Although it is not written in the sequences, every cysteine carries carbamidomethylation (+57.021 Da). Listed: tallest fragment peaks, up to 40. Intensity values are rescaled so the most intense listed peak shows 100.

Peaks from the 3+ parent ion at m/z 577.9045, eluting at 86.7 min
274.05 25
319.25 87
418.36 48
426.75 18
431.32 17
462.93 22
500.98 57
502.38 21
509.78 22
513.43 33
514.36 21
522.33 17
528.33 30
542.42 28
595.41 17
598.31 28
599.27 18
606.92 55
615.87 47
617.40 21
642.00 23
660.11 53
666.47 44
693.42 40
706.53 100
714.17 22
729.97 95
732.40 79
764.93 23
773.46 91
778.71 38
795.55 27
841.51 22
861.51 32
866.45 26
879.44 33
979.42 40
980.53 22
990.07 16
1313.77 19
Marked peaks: 319.25: y3; 418.36: y4; 431.32: b8-H2O++; 500.98: y8++; 502.38: b5; 615.87: y10++; 617.40: b6; 706.53: y6; 729.97: y12++; 732.40: b7; 773.46: y13++; 879.44: b8
Proposed sequence: ADSPMDDFFQCVN[+0.9840]GK (98%)
Mods: deamidation on N13
Chemical formula: C73H106N18O27S2
Theoretical neutral mass: 1730.6916 Da
Precursor error: +0.0 ppm
Share of listed intensity explained: 47%
Backbone bonds with an ion: 9 of 14
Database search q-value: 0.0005
Source protein: Complement factor I (CFI, P05156)
Protein positions: 219-233
Organism: Homo sapiens

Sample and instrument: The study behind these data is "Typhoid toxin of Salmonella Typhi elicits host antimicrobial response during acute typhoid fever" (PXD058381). This one is from Homo sapiens. Plasma immunodepleted of 14 abundant proteins (MARS-14), acetone precipitated, S-Trap trypsin digestion; nanoLC (125 min gradient, C18) on Orbitrap Elite, label-free quantification with MaxQuant. Experimental condition: material: blood plasma, immunodepleted of 14 abundant proteins. Enzyme used for proteolysis: trypsin. Fragmentation: CID; instrument: LTQ Orbitrap Elite. Fragment m/z values are accurate only to about 0.5.